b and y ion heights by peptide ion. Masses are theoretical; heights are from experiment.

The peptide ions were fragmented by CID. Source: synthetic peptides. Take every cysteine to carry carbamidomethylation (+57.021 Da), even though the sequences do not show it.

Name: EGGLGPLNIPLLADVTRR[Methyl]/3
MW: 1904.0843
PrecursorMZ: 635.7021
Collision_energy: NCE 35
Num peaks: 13
244.093 10 b3
357.177 20 b4
414.198 20 b5
527.822 80 y9++
584.364 80 y10++
624.335 170 b7
641.385 70 y11++
697.928 30 y12++
738.378 10 b8
746.454 809 y13++
774.965 999 y14++
831.507 10 y15++
860.017 20 y16++

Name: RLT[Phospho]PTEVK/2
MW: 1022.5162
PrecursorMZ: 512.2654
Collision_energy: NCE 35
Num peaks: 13
147.113 30 y1
246.181 440 y2
270.192 220 b2
375.224 30 y3
389.678 10 b6++
434.215 20 y7++
439.213 10 b7++
451.206 140 b3
476.271 30 y4
573.324 999 y5
754.338 30 y6
778.349 370 b6
877.418 160 b7

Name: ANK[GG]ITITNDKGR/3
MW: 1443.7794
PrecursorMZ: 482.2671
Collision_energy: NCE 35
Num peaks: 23
180.621 30 y3++
186.087 70 b2
232.140 40 y2
238.135 10 y4++
295.156 50 y5++
345.680 270 y6++
360.235 80 y3
402.222 210 y7++
428.225 270 b3
452.746 699 y8++
475.262 110 y4
509.288 999 y9++
541.309 90 b4
589.305 120 y5
607.330 20 b10++
630.357 719 y10++
642.357 50 b5
687.378 100 y11++
690.353 140 y6
755.441 30 b6
803.437 30 y7
904.485 30 y8
1085.559 10 b9

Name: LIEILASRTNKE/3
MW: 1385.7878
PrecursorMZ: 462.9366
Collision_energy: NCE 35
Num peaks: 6
227.175 70 b2
356.218 20 b3
403.212 30 y7++
516.296 90 y9++
580.817 999 y10++
637.359 60 y11++

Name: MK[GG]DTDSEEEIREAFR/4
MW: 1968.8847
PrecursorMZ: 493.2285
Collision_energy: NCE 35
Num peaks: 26
197.116 100 y3++
295.634 30 b4++
322.187 40 y2
339.688 130 y5++
353.147 320 b5++
374.186 60 b2
393.224 40 y3
396.230 420 y6++
422.542 480 y10+++
460.751 300 y7++
461.185 380 b7++
522.267 30 y4
525.272 999 y8++
525.706 769 b8++
532.909 30 y13+++
589.794 390 y9++
590.260 250 b4
599.265 10 b14+++
613.622 130 y14+++
633.310 679 y10++
646.769 30 b10++
690.823 80 y11++
705.287 160 b5
789.341 190 b12++
792.319 40 b6
921.362 10 b7